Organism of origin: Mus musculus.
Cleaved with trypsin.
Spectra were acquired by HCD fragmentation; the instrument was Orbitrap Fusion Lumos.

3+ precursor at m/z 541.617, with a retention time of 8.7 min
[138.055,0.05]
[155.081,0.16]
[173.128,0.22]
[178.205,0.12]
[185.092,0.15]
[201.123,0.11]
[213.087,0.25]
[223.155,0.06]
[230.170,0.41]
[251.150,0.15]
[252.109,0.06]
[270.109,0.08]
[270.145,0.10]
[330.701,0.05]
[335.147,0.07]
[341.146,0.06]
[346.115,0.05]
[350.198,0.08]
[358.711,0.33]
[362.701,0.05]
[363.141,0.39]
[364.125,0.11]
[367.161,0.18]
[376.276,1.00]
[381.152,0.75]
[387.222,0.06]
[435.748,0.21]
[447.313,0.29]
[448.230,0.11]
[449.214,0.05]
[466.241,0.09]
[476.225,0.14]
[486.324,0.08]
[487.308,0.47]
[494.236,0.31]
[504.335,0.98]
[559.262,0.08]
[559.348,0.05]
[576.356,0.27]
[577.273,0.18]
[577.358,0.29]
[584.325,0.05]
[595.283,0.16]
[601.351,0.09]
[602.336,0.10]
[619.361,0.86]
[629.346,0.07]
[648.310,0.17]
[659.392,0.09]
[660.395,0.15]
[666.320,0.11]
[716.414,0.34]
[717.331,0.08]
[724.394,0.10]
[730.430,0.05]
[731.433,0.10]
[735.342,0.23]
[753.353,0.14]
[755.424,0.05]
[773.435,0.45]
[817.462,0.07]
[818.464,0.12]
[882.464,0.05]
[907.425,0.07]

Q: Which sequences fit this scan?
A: ENHLTASPGPDQK(tmt)
Conf.: confident
Alternatives: -

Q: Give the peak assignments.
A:
- 376.276: y1
- 504.335: y2
- 619.361: y3
- 381.152: b3
- 487.308: y2-NH3
- 773.435: y5
- 230.170: whole tag
- 363.141: b3-H2O
- 716.414: y4
- 358.711: y4++
- 494.236: b4
- 213.087: PD internal
- 735.342: b7-H2O
- 435.748: y6++
- 367.161: PGPD internal
- 577.273: b5-H2O
- 648.310: b6-H2O
- 155.081: PG internal
- 595.283: b5
- 185.092: SP internal
- 251.150: HL internal
- 753.353: b7
- 476.225: b4-H2O
- 666.320: b6
- 364.125: b3-NH3
- 602.336: y3-NH3
- 466.241: a4
- 601.351: y3-H2O
- 270.109: GPD internal
- 486.324: y2-H2O
- 350.198: y4-NH3++
- 907.425: b9
- 387.222: y5++
- 252.109: NH internal
- 223.155: HL-CO internal
- 341.146: PDQ internal
- 755.424: y5-H2O

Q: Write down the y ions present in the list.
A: y1, y2, y3, y4, y5 and y6.

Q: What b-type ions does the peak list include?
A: b3, b4, b5, b6, b7 and b9.